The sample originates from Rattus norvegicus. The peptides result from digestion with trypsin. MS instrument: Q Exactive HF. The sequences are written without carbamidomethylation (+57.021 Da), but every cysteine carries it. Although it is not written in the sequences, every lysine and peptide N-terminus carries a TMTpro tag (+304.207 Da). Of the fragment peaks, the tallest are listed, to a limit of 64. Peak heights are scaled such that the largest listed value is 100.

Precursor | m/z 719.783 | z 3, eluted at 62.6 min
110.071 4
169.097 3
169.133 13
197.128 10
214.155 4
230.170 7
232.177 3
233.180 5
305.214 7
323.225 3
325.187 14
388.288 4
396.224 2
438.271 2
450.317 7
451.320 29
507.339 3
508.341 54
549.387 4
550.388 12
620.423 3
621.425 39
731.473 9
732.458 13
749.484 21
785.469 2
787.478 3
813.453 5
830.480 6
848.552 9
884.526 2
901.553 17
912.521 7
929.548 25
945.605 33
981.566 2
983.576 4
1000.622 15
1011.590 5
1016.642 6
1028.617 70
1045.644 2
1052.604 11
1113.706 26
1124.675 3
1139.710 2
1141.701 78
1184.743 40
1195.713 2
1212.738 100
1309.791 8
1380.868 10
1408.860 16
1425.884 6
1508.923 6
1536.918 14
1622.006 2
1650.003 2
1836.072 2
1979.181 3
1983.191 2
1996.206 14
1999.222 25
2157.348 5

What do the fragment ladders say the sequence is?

Precursor m/z = 719.783, charge = 3+, neutral mass = 2156.327 Da.

From a start of water plus a proton (19.018), the y ions read from the C-terminal end:
y1 451.320: +432.302 = K(+304.21)
y2 508.341: +57.021 = G
y3 621.425: +113.084 = L/I
y4 749.484: +128.059 = Q
y5 848.552: +99.068 = V
y6 945.605: +97.053 = P
y7 1016.642: +71.037 = A
From the last y ion to the whole peptide (MH+): 1140.69 = a gap, left open

Reading the b ions from the N-terminus, with a proton (1.007) as the start:
b(n) 830.480: +829.473 = a gap, left open
b(n) 929.548: +99.068 = V
b(n) 1028.617: +99.069 = V
b(n) 1141.701: +113.084 = L/I
b(n) 1212.738: +71.037 = A
b(n) 1309.791: +97.053 = P
b(n) 1408.860: +99.069 = V
b(n) 1536.918: +128.058 = Q
b(n) 1650.003: +113.085 = L/I
What remains between the final b ion and the whole peptide (MH+, less water)? 489.32 = a gap (could be G + K(+304.21), in either order)

These singly charged ions give only part of the sequence: [gap 829.473]VVLAPVQLGK. I and L are not distinguished.

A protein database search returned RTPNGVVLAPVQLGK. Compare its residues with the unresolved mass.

(+304.21)-RTPNG weighs 829.473, for the gap of 829.473.
Peptide mass: 2156.329 Da (calculated).

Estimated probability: 99%
Assignments: 1212.738 = b9 | 1141.701 = b8 | 1028.617 = b7 | 508.341 = y2 | 1184.743 = a9 | 621.425 = y3 | 945.605 = y6 | 451.320 = y1 | 1113.706 = a8 | 929.548 = b6 | 749.484 = y4 | 901.553 = a6 | 1408.860 = b11 | 1000.622 = a7 | 325.187 = internal-PVQ | 1536.918 = b12 | 169.133 = internal-PV-CO | 732.458 = y4-NH3 | 1380.868 = a11 | 197.128 = internal-PV | 731.473 = y4-H2O | 848.552 = y5 | 1309.791 = b10 | 912.521 = b6-NH3 | 305.214 = cleaved tag | 1016.642 = y7 | 830.480 = b5 | 1508.923 = a12 | 2157.348 = precursor | 813.453 = b5-NH3 | 1011.590 = b7-NH3 | 1124.675 = b8-NH3 | 169.097 = internal-AP | 1650.003 = b13 | 1195.713 = b9-NH3 | 438.271 = internal-PVQL | 1622.006 = a13 | 396.224 = internal-APVQ